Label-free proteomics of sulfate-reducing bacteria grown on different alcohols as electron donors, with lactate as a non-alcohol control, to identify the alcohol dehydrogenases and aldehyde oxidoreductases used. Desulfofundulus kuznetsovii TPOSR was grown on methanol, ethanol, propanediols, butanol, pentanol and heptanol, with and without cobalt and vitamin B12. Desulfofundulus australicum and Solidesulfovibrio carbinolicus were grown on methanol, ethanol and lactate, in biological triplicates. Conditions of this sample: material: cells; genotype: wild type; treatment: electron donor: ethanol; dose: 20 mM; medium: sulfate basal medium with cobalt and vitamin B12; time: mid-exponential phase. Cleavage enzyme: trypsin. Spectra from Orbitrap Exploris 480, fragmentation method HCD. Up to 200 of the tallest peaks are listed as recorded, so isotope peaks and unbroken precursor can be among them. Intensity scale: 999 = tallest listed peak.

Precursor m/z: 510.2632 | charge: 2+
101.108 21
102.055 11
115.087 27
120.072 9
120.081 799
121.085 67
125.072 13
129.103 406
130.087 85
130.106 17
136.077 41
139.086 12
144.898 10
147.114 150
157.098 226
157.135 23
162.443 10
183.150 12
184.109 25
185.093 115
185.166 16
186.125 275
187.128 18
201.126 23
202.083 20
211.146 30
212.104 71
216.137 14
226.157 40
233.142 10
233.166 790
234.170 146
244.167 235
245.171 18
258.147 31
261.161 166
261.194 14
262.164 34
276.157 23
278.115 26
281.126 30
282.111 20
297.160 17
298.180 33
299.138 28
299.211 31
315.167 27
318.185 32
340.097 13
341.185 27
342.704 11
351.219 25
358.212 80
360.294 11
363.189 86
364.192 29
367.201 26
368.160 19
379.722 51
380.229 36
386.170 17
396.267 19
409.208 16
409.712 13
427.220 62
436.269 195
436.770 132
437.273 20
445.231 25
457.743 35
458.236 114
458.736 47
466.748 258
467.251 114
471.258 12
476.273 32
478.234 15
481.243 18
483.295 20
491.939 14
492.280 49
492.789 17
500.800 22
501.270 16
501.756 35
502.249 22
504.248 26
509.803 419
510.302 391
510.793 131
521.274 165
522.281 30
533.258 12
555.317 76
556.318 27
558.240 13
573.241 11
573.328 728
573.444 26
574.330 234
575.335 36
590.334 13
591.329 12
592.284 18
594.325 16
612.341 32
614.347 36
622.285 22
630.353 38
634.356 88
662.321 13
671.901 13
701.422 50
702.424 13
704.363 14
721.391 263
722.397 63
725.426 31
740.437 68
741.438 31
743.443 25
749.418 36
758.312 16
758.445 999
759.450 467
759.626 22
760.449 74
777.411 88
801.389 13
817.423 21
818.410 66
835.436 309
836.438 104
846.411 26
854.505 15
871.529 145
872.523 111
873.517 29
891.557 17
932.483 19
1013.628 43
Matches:
1. SPNSLYNPK (prob. 99%)
Chemical formula: C45H70N12O15; Bonds covered: 8 of 8; Measured neutral mass: 1018.512 Da; Stretches of unproven order: none
What each peak is:
101.108,imm. K
129.103,y1-H2O
130.087,y1-NH3
130.106,y1-H2O M+1
136.077,imm. Y
147.114,y1
157.098,a2
185.093,b2
226.157,y2-H2O
244.167,y2
245.171,y2 M+1
281.126,b3-H2O
282.111,b3-NH3
299.138,b3
315.167,NSL internal
341.185,y3-NH3
358.212,y3
368.160,b4-H2O
386.170,b4
457.743,y8-H2O++
458.236,y8-NH3++
458.736,y8-NH3++ M+1
466.748,y8++
467.251,y8++ M+1
478.234,NSLY internal
481.243,b5-H2O
501.756,parent-NH3++
504.248,y4-NH3
521.274,y4
522.281,y4 M+1
634.356,y5
662.321,b6
704.363,y6-NH3
721.391,y6
722.397,y6 M+1
817.423,y7-H2O
818.410,y7-NH3
835.436,y7
836.438,y7 M+1
932.483,y8
Probable second peptide in the scan: FLGKPLSEK [z=2] - b2 261.161, y2 276.157, b3 318.185, y3 363.189, y4 476.273, y5 573.328, y6 701.422, y7 758.445, y8 871.529